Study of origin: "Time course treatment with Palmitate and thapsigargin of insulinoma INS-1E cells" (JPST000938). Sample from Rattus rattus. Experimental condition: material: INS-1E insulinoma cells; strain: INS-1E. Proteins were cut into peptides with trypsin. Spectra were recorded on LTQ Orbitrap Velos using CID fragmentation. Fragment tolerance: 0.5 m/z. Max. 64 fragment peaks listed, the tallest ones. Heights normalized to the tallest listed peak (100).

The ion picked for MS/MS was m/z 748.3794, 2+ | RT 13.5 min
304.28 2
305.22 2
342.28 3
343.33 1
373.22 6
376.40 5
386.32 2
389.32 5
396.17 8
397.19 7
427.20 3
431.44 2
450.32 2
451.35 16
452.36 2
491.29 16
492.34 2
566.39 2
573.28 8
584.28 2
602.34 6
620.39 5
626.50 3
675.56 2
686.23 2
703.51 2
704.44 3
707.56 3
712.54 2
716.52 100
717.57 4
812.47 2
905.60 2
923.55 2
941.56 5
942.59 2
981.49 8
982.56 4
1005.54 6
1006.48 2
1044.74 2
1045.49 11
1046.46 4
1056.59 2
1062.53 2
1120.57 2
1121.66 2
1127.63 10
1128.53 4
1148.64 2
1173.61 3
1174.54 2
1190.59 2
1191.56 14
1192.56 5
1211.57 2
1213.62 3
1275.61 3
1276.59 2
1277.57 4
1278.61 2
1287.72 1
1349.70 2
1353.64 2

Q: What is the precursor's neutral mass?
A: Take the m/z, subtract 1.00728, multiply what remains by 2, and you get 1494.744 Da.

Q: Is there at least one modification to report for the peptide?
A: Yes, it carries an iTRAQ 8-plex tag on the N-terminus, oxidation on M4 and an iTRAQ 8-plex tag on K7.

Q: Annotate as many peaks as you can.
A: 451.35 (y1 +K[iTRAQ8plex]); 566.39 (y2 +D); 1005.54 (y5 +EM[Oxidation]Y); 1120.57 (y6 +D); 376.40 (b1 +[iTRAQ8plex]-A); 491.29 (b2 +D); 620.39 (b3 +E); 1045.49 (b6 +M[Oxidation]YD); 602.34 (b3-H2O); 452.36 (y1 13C); 492.34 (b2 13C); 1006.48 (y5 13C); 1046.46 (b6 13C); 1121.66 (y6 13C)

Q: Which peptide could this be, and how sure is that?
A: [iTRAQ8plex]-ADEM[Oxidation]YDK[iTRAQ8plex] 99%

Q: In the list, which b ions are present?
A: b1, b2, b3 and b6.

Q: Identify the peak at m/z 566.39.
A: m/z 566.39: y2, the last 2 residues (DK), charge 1+.